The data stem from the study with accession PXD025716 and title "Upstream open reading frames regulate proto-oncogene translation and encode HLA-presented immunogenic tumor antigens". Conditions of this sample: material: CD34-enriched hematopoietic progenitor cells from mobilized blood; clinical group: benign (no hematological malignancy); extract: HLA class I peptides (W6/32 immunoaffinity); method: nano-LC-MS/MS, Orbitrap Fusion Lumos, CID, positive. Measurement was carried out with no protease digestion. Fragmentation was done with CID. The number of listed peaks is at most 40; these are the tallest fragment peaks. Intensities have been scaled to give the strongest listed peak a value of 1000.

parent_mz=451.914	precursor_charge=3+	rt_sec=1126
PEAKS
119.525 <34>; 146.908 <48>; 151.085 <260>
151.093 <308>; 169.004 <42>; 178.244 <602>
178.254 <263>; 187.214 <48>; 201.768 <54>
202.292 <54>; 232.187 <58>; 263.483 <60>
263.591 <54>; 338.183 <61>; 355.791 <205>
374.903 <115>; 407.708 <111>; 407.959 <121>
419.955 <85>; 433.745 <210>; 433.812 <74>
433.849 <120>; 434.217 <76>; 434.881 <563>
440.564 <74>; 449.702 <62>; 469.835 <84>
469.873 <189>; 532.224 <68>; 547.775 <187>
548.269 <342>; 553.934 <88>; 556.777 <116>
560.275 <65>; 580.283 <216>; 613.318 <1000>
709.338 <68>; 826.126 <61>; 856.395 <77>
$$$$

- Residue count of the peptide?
  Residue count: 10.

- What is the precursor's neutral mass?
  Result 1352.720 Da; calc: (m/z − 1.00728) × 3.

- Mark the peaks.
  338.183 (y2 +YR); 580.283 (y4 +NQ); 856.395 (y6 +FE); 556.777 (y8²⁺ +QK); 613.318 (y9²⁺ +I); 547.775 (y8-H2O²⁺); 548.269 (y8-NH3²⁺)

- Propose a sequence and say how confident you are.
  KIQKFENQYR
Posterior probability: 99%

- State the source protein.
  Interferon-induced GTP-binding protein Mx1 (MX1, P20591), residues 432 to 441.

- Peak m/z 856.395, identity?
  m/z 856.395 is y6: the last 6 residues (FENQYR), charge 1+.

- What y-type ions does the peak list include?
  y2, y4, y6, y8 and y9.